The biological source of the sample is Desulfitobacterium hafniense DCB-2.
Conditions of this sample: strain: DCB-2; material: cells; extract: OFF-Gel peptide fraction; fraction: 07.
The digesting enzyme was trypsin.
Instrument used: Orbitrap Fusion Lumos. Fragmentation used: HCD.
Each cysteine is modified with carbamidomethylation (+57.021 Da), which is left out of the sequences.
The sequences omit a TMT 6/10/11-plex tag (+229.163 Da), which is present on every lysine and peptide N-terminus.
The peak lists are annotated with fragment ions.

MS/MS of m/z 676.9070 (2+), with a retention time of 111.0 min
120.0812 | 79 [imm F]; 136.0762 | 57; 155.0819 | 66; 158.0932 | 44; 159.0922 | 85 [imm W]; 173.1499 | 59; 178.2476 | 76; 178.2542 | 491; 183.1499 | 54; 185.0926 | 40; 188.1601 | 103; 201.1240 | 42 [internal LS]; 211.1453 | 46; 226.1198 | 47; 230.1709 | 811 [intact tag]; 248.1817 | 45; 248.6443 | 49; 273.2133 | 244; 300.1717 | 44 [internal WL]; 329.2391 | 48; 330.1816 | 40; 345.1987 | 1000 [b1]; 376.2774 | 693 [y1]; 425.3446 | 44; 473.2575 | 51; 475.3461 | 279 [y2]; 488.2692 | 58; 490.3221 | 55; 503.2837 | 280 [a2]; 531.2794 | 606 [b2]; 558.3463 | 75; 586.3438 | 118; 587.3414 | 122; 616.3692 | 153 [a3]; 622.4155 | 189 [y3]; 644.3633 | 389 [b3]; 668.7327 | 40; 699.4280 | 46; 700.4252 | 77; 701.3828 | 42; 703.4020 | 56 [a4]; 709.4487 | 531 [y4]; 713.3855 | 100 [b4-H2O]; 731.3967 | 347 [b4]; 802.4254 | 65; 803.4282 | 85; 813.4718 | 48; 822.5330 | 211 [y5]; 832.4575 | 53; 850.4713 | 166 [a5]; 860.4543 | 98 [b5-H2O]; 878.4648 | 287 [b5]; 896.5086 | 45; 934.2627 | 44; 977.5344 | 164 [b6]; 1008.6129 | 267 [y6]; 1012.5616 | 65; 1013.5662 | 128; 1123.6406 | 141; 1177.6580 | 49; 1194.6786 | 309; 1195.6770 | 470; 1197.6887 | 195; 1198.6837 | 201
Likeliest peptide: DWLSFVK
How sure: very strong, 99%
Chemical formula: C60[13C]8H103N11[15N]2O15; Theoretical neutral mass: 1351.7906 Da; Mass error: +6.6 ppm; Share of listed intensity explained: 62%; Backbone bonds with an ion: 6 of 6; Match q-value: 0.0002; From protein: GTP diphosphokinase (Dhaf_3609, B8FQT9); Position in protein: 456-462; Species: Desulfitobacterium hafniense; Observed mass: 1351.799 Da; Stretches of unproven order: none